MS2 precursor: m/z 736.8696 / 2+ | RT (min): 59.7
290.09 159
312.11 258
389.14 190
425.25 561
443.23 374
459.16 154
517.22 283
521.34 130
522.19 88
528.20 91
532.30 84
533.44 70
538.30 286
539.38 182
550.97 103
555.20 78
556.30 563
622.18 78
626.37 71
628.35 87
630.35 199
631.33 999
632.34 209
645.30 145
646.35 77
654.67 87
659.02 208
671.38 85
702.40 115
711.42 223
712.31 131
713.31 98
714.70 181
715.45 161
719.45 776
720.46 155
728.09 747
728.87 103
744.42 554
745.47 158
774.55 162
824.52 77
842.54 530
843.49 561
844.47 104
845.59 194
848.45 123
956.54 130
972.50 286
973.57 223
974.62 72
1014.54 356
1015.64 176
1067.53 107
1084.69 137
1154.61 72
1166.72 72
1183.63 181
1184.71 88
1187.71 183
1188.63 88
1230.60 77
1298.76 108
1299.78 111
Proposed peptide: IEEQQAELDEIR (prob. 90%)
PTMs: none
Calculated monoisotopic mass: 1471.7155 Da
Source protein: Peptide chain release factor 2 (prfB, P28367)
Protein positions: 299-310
Explained peaks: 532.30 y4 | 645.30 y5 | 774.55 y6 | 845.59 y7 | 1230.60 y10 | 628.35 b5 | 1298.76 b11 | 956.54 y8-NH3 | 671.38 a6 or y11-H2O^2 | 728.09 p-H2O^2 | 646.35 y5+i | 1299.78 b11+i

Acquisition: Species sampled: Bacillus subtilis subsp. subtilis str. 168. The peptides result from digestion with trypsin. Tandem mass spectra were obtained by CID. Expect fragment mass errors of up to 0.5 m/z.